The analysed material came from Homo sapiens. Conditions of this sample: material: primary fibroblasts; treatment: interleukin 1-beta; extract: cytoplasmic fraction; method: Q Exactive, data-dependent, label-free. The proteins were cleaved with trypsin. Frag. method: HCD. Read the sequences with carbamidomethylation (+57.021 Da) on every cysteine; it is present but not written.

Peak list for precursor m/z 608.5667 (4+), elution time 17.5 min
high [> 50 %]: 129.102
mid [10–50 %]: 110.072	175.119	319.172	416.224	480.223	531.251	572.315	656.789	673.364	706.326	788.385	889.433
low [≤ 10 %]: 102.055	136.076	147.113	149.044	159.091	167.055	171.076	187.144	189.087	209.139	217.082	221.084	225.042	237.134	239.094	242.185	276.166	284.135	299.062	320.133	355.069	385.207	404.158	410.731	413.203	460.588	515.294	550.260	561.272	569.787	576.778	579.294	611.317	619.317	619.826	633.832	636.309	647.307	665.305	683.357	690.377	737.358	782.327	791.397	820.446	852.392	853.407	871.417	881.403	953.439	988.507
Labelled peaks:
y1 +R	175.119
y2 +T	276.166
y4 +GM[Oxidation]	480.223
y5 +V	579.294
y6 +G	636.309
y7 +T	737.358
y8 +D	852.392
y9 +T	953.439
b2 +IK	242.185
b11²⁺	690.377
b11³⁺	460.588
y4-CH4SO	416.224
y5-CH4SO	515.294
y5-H2O	561.272
y6-CH4SO	572.315
y7-CH4SO	673.364
y8-CH4SO	788.385
y9-CH4SO	889.433
y10-CH4SO	988.507
y15-H2O²⁺	820.446
int. KCD	404.158
imm(E)	102.055
imm(H)	110.072
Ranked matches: {"IKCDKEKNLLHVTDTGVGM[Oxidation]TR": 0.98}
Calculated mass: 2430.2359 Da | Mass error: +0.7 ppm | Share of listed intensity explained: 41% | Bonds covered: 10 of 20 | Protein's organism: Homo sapiens